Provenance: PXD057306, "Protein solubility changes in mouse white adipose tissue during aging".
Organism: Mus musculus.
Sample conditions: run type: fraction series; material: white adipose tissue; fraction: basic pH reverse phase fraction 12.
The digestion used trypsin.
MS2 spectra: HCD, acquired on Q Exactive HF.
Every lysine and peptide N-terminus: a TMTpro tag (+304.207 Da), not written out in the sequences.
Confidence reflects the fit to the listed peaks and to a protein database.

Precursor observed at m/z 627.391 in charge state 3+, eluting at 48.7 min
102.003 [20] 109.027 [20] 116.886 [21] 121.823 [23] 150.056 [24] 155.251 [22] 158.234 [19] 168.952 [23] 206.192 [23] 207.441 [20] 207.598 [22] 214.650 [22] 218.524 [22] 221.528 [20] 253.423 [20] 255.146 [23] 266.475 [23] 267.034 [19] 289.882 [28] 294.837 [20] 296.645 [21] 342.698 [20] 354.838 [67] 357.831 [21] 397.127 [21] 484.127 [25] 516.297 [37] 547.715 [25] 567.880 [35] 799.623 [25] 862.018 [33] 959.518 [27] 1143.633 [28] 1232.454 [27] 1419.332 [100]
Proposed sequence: KLAVNMVPFPR - medium, 75%
Marked peaks: y(2)-NH3 (255.146) | y(4) (516.297) | b(5)++ (567.880) | y(8) (959.518) | y(10) (1143.633)